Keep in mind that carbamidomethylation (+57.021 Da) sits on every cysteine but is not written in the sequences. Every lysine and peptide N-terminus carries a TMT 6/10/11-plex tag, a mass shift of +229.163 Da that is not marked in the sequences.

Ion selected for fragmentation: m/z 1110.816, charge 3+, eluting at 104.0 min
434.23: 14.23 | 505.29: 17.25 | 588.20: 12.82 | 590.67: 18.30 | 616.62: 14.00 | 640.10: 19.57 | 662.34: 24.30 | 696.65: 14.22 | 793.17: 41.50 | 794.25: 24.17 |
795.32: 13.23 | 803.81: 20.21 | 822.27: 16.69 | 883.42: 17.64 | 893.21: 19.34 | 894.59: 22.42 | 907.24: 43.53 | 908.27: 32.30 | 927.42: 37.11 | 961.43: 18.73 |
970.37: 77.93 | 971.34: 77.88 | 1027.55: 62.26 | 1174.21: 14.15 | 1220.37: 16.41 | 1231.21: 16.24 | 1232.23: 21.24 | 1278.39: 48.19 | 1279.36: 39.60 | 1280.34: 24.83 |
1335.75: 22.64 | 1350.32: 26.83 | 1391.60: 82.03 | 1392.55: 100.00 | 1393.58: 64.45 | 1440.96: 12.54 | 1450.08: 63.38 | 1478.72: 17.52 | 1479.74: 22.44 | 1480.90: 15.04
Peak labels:
- 434.23: y4
- 505.29: y5
- 662.34: b4
- 793.17: y7
- 794.25: y7 M+1
- 803.81: y16++
- 822.27: b5
- 883.42: y17++
- 893.21: b6
- 907.24: y8
- 908.27: y8 M+1
- 961.43: y19-H2O++
- 970.37: y19++
- 1174.21: y11
- 1231.21: y12
- 1278.39: b11
- 1279.36: b11 M+1
- 1391.60: b12 or y28++
- 1478.72: b13
Possible sequences:
1) TSMICAGGDGVISSCN(+0.98)GDSGGPLNCQASDGR	uncertain
2) TSMICAGGDGVISSCNGDSGGPLN(+0.98)CQASDGR	outside chance
3) TSMICAGGDGVISSCNGDSGGPLNCQ(+0.98)ASDGR	outside chance
The peaks do not settle the modification site.
Observed mass: 3329.426 Da

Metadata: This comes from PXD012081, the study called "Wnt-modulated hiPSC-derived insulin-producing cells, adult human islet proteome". The sample under study is from Homo sapiens. enzyme=trypsin. Instrument = Orbitrap Fusion; fragmentation = CID. The fragment scans are low resolution (about ±0.5 m/z).